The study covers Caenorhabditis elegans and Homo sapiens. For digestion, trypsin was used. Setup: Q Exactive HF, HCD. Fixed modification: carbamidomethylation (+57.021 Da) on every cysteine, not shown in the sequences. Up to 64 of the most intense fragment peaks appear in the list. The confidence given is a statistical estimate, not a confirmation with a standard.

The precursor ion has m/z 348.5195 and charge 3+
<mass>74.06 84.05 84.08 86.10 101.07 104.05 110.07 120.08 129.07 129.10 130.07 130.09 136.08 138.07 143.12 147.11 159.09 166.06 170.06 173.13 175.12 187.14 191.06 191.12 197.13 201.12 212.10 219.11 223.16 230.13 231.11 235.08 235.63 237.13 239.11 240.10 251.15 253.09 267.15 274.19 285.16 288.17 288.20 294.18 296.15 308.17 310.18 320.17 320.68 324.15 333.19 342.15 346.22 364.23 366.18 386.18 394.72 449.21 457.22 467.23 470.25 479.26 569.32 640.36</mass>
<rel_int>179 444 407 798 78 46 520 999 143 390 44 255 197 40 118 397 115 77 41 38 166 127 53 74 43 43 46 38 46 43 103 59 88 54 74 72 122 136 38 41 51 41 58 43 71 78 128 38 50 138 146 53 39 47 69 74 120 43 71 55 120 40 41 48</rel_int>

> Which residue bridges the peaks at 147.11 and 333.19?
The spacing of 186.08 matches tryptophan (W), whose residue mass is 186.08.

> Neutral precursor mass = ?
Applying (m/z − 1.00728) × 3 yields 1042.537 Da.

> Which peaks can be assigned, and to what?
m/z 147.11: y(1) +K
m/z 74.06: y(1)^2+
m/z 333.19: y(2) +W
m/z 470.25: y(3) +H
m/z 235.63: y(3)^2+
m/z 569.32: y(4) +V
m/z 285.16: y(4)^2+
m/z 640.36: y(5) +A
m/z 320.68: y(5)^2+
m/z 129.10: y(1)-18
m/z 130.09: y(1)-17
m/z 239.11: b(2)-18
m/z 240.10: b(2)-17
m/z 386.18: b(3)-18
m/z 457.22: b(4)-18
m/z 101.07: a(1)
m/z 191.12: int FA-28
m/z 219.11: int FA
m/z 237.13: int VH
m/z 296.15: int HW-28
m/z 308.17: int AVH
m/z 324.15: int HW
m/z 84.05: immonium Q-17
m/z 84.08: immonium K-17
m/z 110.07: immonium H
m/z 120.08: immonium F
m/z 159.09: immonium W

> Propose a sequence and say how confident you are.
QQFAVHWK
Confidence: high, 99%
Other possibilities: none

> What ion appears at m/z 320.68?
It is y(5)^2+ at m/z 320.68: the last 5 residues (AVHWK), charge 2+.

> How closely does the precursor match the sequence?
Referenced to the computed m/z of 348.5189, the error is +1.7 ppm.